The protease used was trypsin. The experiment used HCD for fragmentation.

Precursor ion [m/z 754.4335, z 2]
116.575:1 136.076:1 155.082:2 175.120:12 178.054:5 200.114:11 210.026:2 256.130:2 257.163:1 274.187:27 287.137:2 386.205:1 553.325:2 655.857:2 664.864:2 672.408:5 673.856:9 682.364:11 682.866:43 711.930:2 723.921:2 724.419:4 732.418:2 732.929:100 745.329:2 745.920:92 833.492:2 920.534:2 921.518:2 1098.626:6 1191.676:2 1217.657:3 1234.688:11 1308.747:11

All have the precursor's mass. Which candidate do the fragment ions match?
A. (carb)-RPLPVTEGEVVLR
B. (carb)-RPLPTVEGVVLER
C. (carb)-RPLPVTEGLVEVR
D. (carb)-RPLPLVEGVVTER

C fits best. For the b and y ions, the match counts are 5 for A, 5 for B, 8 for C and 4 for D.

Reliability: 0.85
Fragment assignments: 175.120: y1, 200.114: b1, 257.163: y2-NH3, 274.187: y2, 386.205: y3-NH3, 553.325: b10++, 672.408: y6, 745.920: prec-NH3++, 1098.626: y10, 1217.657: b11-NH3, 1234.688: b11, 1308.747: y12